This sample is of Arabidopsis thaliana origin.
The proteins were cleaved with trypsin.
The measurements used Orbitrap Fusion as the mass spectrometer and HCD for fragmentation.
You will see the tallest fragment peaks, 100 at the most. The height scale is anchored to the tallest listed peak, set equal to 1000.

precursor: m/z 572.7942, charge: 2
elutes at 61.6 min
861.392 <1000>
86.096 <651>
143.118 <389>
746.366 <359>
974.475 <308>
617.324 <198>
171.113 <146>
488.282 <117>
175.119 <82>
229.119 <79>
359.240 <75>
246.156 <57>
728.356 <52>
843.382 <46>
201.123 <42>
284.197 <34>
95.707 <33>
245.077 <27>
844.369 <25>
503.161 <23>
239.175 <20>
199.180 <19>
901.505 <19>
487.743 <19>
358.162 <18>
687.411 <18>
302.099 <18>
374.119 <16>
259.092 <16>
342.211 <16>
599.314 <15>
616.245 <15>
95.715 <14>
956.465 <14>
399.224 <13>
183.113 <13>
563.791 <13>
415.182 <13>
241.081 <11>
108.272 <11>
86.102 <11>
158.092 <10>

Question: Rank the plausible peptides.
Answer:
1. GLIDEEELAR [0.99]

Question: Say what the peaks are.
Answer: y1 175.119 | y2 246.156 | y3 359.240 | y4 488.282 | y5 617.324 | y6 746.366 | y7 861.392 | y8 974.475 | y8²⁺ 487.743 | b2 171.113 | b3 284.197 | b4 399.224 | y1-NH3 158.092 | y3-NH3 342.211 | y5-H2O 599.314 | y6-H2O 728.356 | y7-H2O 843.382 | y7-NH3 844.369 | y8-H2O 956.465 | a2 143.118 | precursor-H2O²⁺ 563.791 | internal-ID-CO 201.123 | internal-ID 229.119 | internal-EE-H2O 241.081 | internal-DE 245.077 | internal-EE 259.092 | internal-IDE 358.162 | internal-DEE 374.119 | internal-DEEE 503.161 | imm(L/I) 86.096